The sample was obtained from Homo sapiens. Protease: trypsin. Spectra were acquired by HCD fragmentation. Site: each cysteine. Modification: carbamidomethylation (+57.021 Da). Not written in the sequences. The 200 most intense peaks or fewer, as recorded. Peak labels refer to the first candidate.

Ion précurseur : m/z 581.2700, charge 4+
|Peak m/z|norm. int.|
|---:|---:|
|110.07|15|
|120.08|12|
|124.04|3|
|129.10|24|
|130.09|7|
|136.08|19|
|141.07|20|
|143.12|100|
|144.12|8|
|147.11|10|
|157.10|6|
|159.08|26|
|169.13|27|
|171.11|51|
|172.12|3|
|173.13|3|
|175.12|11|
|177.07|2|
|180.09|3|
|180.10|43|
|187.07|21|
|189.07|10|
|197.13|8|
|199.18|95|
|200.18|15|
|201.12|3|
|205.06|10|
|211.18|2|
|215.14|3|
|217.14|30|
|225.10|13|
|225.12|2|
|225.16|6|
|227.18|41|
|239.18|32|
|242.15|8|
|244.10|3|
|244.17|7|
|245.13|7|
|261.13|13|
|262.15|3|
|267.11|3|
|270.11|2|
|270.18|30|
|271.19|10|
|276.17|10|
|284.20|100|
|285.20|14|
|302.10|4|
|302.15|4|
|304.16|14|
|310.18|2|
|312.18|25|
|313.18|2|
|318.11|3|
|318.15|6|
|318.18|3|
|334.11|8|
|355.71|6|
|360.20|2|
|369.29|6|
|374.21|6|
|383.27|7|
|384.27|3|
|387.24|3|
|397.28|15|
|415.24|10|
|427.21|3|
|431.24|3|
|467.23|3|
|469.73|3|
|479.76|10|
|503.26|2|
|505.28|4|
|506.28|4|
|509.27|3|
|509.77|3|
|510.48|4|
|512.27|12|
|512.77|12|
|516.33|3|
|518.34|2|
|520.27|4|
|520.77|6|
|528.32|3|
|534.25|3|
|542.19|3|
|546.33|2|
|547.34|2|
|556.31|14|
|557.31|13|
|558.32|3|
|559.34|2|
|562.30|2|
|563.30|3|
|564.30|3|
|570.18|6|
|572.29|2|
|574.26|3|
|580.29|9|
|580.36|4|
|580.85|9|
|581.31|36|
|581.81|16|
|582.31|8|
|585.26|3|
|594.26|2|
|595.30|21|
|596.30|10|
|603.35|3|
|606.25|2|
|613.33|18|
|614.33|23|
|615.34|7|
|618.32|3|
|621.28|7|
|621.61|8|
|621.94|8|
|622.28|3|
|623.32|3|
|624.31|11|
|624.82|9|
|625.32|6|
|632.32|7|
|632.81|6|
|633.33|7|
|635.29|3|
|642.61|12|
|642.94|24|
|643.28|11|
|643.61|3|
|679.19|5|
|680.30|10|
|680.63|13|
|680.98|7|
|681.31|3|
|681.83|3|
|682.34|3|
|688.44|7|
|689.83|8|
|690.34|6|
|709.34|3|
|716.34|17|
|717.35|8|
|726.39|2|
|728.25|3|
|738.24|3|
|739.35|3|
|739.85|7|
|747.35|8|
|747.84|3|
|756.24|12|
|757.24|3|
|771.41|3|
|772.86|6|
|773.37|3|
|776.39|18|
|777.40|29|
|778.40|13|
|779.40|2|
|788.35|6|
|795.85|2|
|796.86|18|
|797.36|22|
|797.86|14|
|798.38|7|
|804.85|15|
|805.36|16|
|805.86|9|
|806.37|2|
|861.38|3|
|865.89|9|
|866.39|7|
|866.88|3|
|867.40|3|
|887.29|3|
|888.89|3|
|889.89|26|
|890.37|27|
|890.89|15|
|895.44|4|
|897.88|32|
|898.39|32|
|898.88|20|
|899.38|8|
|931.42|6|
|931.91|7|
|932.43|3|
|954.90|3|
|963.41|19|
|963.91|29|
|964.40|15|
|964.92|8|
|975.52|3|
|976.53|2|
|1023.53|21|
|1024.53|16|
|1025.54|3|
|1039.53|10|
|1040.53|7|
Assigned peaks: 147.11 is y1; 310.18 is y2; 726.39 is y5; 1039.53 is y8; 520.27 is y8++; 632.32 is y10++; 689.83 is y11++; 747.35 is y12++; 804.85 is y13++; 897.88 is y15++; 963.41 is y16++; 642.61 is y16+++; 680.30 is y17+++; 510.48 is y17++++; 171.11 is b2; 284.20 is b3; 397.28 is b4; 528.32 is b5; 129.10 is y1-H2O; 130.09 is y1-NH3; 975.52 is y8-CH4SO; 623.32 is y10-H2O++; 795.85 is y13-H2O++; 865.89 is y15-CH4SO++; 888.89 is y15-H2O++; 954.90 is y16-NH3++; 143.12 is a2; 369.29 is a4; 302.10 is int. GED; 302.15 is int. IMG; 318.11 is int. MGE; 415.24 is int. IIMG; 580.29 is int. M[Oxidation]RLY; 110.07 is imm H; 136.08 is imm Y; 144.12 is a2 isotope; 172.12 is b2 isotope; 285.20 is b3 isotope; 632.81 is y10++ isotope; 642.94 is y16+++ isotope; 643.28 is y16+++ 2nd isotope; 643.61 is y16+++ 3rd isotope; 680.63 is y17+++ isotope; 690.34 is y11++ isotope; 747.84 is y12++ isotope; 805.36 is y13++ isotope; 805.86 is y13++ 2nd isotope; 806.37 is y13++ 3rd isotope; 866.39 is y15-CH4SO++ isotope; 898.39 is y15++ isotope; 898.88 is y15++ 2nd isotope; 899.38 is y15++ 3rd isotope; 963.91 is y16++ isotope; 964.40 is y16++ 2nd isotope; 976.53 is y8-CH4SO isotope; 1040.53 is y8 isotope
Ranked matches:
#1 GIIIMGEDDDSHPSEM[Oxidation]RLYK, favoured
#2 GIIIM[Oxidation]GEDDDSHPSEMRLYK, outside chance
Organism: Homo sapiens